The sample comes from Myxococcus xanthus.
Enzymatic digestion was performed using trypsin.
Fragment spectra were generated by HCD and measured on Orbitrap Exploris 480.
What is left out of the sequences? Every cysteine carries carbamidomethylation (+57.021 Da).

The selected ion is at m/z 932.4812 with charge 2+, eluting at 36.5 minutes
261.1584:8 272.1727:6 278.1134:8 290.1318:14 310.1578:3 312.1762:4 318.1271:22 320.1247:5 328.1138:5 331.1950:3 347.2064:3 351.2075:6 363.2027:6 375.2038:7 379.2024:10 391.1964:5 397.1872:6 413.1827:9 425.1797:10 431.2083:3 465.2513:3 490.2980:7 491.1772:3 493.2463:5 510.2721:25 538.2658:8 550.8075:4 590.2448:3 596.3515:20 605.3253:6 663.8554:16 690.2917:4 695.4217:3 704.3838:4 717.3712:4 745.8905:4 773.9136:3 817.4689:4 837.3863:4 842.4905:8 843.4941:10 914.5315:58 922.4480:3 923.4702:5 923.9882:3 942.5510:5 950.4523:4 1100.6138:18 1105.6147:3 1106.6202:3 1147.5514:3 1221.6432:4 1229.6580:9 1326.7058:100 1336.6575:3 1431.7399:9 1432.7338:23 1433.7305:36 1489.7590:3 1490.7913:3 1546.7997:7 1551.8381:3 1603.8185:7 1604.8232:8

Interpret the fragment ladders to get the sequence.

Precursor m/z 932.4812, charge 2+, neutral mass 1862.948 Da.

y series (read from the C-terminus; start 19.018, water plus a proton):
y 490.2980: +471.2802 = unidentified residues
y 605.3253: +115.0273 = D
y 704.3838: +99.0585 = V
y 817.4689: +113.0851 = L/I
y 914.5315: +97.0626 = P
y 1100.6138: +186.0823 = W
y 1229.6580: +129.0442 = E
y 1326.7058: +97.0478 = P
y 1489.7590: +163.0532 = Y
y 1546.7997: +57.0407 = G
y 1603.8185: +57.0188 = G
The gap from the last y ion to the whole peptide (MH+) is 260.14, which corresponds to a gap (could be F + L/I, or L/I + M(+15.99), in either order)

b series | from N-terminus | start H+ (1.007):
b2 261.1584: +260.1511 = a gap (could be F + L/I, in either order)
b 375.2038: +114.0454 = perhaps N, or G + G
b 538.2658: +163.0620 = Y
b 950.4523: +412.1865 = unidentified residues

Result: (260.1511 Da)GGYPEWPLVD(471.2802 Da), incomplete where a mass is shown. Any L could be I.

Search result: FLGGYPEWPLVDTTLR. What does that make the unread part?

The gap of 260.1511 is FL, calculated 260.152.
The gap of 471.2802 is TTLR, calculated 471.281.
Peptide mass: 1862.957 Da (calculated).

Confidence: 99%
Identified fragments:
490.2980,y4
605.3253,y5
704.3838,y6
817.4689,y7
914.5315,y8
1100.6138,y9
550.8075,y9^2
1229.6580,y10
1326.7058,y11
663.8554,y11^2
1489.7590,y12
1546.7997,y13
773.9136,y13^2
1603.8185,y14
261.1584,b2
375.2038,b4
538.2658,b5
950.4523,b8
347.2064,a4
510.2721,a5
922.4480,a8
923.4702,parent-H2O^2
923.9882,parent-NH3^2
278.1134,internal-GGY
318.1271,internal-DTT
391.1964,internal-LGGY
413.1827,internal-PEW
1604.8232,y14 M+1